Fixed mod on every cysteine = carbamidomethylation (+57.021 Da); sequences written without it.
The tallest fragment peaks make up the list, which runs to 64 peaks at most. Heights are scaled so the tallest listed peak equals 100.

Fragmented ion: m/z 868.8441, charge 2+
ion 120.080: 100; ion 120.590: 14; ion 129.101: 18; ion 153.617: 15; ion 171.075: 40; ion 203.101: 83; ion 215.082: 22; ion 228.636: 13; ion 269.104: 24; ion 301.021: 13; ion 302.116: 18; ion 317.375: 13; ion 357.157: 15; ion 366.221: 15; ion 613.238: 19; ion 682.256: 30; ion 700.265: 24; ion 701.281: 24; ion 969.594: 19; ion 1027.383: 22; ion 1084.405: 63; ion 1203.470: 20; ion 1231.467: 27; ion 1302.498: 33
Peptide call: HMSQESPDDGFAMTSP
Match confidence: confident, 99%
Runners-up: none found
Chemical formula: C71H105N19O28S2; Precursor mass error: -4.7 ppm; Bonds covered: 8 of 15; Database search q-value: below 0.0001; From protein: Phosphate-specific transport system accessory protein PhoU (phoU, A0A0K2GJG8); Residues: 215-230; Neutral mass: 1735.674 Da; Order not shown by the fragments: H1-M2, S3-E5, P7-D9, M13-T14, S15-P16
Peak assignments:
ion 120.080: 100 imm. F; ion 120.590: 14 unassigned; ion 129.101: 18 unassigned; ion 153.617: 15 unassigned; ion 171.075: 40 unassigned; ion 203.101: 83 y2; ion 215.082: 22 unassigned; ion 228.636: 13 unassigned; ion 269.104: 24 b2; ion 301.021: 13 unassigned; ion 302.116: 18 unassigned; ion 317.375: 13 unassigned; ion 357.157: 15 unassigned; ion 366.221: 15 unassigned; ion 613.238: 19 b5; ion 682.256: 30 b6-H2O; ion 700.265: 24 b6; ion 701.281: 24 unassigned; ion 969.594: 19 unassigned; ion 1027.383: 22 b9; ion 1084.405: 63 b10; ion 1203.470: 20 a11; ion 1231.467: 27 b11; ion 1302.498: 33 b12

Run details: The sample originates from Nitrospira moscoviensis. Experimental condition: run type: fraction series; strain: M-1; genome: NZ_CP011801.1; material: cells; medium: NOB mineral salts medium with nitrite; setting: membrane bioreactor, steady state; extract: soluble protein fraction, high pH reversed-phase fractionated; fraction: high pH fraction 8. The sample was digested using trypsin. Instrument used: Q Exactive.